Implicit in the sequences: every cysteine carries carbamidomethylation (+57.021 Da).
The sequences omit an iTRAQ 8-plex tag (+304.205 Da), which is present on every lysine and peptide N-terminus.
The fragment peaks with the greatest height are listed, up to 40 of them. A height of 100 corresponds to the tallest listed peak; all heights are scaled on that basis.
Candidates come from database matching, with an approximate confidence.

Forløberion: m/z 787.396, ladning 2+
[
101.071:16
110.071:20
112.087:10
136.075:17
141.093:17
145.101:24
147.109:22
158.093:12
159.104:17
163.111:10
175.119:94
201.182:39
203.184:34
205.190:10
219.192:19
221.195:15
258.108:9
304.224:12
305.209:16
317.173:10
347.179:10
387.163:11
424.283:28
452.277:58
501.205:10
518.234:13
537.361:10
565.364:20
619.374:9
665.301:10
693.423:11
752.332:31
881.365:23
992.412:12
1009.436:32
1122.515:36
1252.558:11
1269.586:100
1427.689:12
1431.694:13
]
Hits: {"FLQESFNNDR": 0.99}
Backbone bonds with an ion: 7 of 9; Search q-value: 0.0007
Labelled peaks:
| m/z | ion |
|---|---|
| 175.12 | y(1) +R |
| 518.23 | y(4) +NND |
| 665.30 | y(5) +F |
| 752.33 | y(6) +S |
| 1009.44 | y(8) +QE |
| 1122.52 | y(9) +L |
| 452.28 | b(1) +F |
| 565.36 | b(2) +L |
| 693.42 | b(3) +Q |
| 158.09 | y(1)-NH3 |
| 387.16 | y(3)-NH3 |
| 501.21 | y(4)-NH3 |
| 992.41 | y(8)-NH3 |
| 424.28 | a(1) |
| 258.11 | internal QE |
| 101.07 | imm Q |
| 112.09 | imm R-NH3 |

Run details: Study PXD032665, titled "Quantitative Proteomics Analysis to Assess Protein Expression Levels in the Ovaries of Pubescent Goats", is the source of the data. Species: Capra hircus. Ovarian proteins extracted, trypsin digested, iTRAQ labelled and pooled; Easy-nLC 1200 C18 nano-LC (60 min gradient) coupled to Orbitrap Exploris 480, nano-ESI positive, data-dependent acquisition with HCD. Conditions of this sample: strain: Anhui white goat; material: ovary; itraq mix: prepubertal and pubertal ovaries. The enzyme used for digestion was trypsin.